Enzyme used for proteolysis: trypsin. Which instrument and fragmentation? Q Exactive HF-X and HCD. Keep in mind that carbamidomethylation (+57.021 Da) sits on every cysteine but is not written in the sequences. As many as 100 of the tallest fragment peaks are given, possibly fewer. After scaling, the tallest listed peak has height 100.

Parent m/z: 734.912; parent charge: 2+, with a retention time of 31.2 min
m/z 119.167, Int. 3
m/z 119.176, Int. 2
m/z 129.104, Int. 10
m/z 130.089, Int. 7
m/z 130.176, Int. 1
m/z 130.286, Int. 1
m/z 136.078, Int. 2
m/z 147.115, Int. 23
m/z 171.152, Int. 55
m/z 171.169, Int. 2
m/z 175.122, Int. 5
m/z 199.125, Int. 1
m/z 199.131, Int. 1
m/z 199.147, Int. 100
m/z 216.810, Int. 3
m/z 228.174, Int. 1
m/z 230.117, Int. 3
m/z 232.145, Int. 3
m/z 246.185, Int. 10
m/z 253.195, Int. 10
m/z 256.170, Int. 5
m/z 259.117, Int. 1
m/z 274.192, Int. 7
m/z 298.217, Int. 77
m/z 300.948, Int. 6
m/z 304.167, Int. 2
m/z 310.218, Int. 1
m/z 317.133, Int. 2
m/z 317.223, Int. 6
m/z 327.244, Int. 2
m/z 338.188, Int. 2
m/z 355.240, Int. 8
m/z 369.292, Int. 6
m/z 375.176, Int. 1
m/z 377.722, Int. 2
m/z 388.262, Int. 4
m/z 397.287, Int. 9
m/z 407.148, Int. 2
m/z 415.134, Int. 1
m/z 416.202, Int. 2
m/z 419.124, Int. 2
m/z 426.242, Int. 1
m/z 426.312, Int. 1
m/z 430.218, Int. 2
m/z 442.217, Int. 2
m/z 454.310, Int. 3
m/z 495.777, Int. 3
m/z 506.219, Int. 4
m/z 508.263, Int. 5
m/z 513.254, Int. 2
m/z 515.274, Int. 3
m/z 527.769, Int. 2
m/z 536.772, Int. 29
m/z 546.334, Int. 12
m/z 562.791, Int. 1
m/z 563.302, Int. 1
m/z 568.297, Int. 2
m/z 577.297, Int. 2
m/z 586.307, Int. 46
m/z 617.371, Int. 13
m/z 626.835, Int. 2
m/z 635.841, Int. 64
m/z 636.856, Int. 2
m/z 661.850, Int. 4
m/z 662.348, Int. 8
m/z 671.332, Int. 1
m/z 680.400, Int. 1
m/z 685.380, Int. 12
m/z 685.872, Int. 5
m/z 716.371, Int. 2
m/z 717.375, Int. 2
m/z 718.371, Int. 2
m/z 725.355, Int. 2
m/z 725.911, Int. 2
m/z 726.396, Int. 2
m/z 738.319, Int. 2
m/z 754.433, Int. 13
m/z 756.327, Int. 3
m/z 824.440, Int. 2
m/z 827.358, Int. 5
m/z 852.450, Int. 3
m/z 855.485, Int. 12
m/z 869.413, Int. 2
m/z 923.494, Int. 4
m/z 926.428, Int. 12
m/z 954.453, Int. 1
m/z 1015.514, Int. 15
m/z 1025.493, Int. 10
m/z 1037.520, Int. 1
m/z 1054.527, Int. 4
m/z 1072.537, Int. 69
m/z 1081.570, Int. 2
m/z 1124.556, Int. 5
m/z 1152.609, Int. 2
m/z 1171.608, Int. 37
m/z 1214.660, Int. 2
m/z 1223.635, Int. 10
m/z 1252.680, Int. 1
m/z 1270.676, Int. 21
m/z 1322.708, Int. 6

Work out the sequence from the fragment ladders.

Neutral mass 1467.809 Da (precursor m/z 734.912, 2+).

Here is the y series, read from the C-terminus and starting from water plus a proton (19.018):
y1 147.115: +128.097 = K
y2 246.185: +99.070 = V
y3 317.223: +71.038 = A
y4 388.262: +71.039 = A
y6 546.334: +158.072 = tentatively A + S, or G + T, order unknown
y7 617.371: +71.037 = A
y8 754.433: +137.062 = H
y9 855.485: +101.052 = T
y10 1015.514: +160.029 = C(+57.02)
y11 1072.537: +57.023 = G
y12 1171.608: +99.071 = V
y13 1270.676: +99.068 = V
The last y ion falls 198.14 short of MH+, which corresponds to perhaps V + V

b series, N-terminal end first, starting from the mass of a proton (1.007):
b2 199.147: +198.140 = perhaps V + V
b3 298.217: +99.070 = V
b4 397.287: +99.070 = V
b5 454.310: +57.023 = G
b? 852.450: +398.140 = an unresolved gap
b? 923.494: +71.044 = A
b? 1081.570: +158.076 = tentatively A + S, or G + T, order unknown
b? 1152.609: +71.039 = A
b? 1223.635: +71.026 = A
b? 1322.708: +99.073 = V
Remaining mass between the last b ion and MH+ - H2O: 128.10 = K

These steps get as far as <gap 198.140>VVGCTHA<gap 158.076>AAVK, leaving the gaps open.

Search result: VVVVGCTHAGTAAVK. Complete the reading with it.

The gap of 198.140 is VV, calculated 198.137.
The gap of 158.076 is GT, calculated 158.069.
Total: 1467.787 Da calculated, 1467.809 Da from the precursor.

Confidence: 99%
Ions assigned: b2 = 199.147 | b3 = 298.217 | y11 = 1072.537 | y13^2 = 635.841 | a2 = 171.152 | y12^2 = 586.307 | y12 = 1171.608 | y11^2 = 536.772 | y1 = 147.115 | y13 = 1270.676 | y10 = 1015.514 | y8 = 754.433 | y7 = 617.371 | y9 = 855.485 | y14^2 = 685.380 | y6 = 546.334 | y2 = 246.185 | y1-H2O = 129.104 | b13 = 1223.635 | b4 = 397.287 | int VVVG = 355.240 | y1-NH3 = 130.089 | a4 = 369.292 | y3 = 317.223 | b14 = 1322.708 | int VVG = 256.170 | y10^2 = 508.263 | y11-H2O = 1054.527 | y4 = 388.262 | b9 = 923.494 | b5 = 454.310 | b8 = 852.450 | int AGT = 230.117 | b12 = 1152.609 | y13-H2O^2 = 626.835 | p-H2O^2 = 725.911 | b11 = 1081.570 | int VGC = 317.133 | p-NH3^2 = 726.396 | int VVGC = 416.202 | y12-H2O^2 = 577.297 | y8^2 = 377.722 | y11-H2O^2 = 527.769 | y2-H2O = 228.174 | a5 = 426.312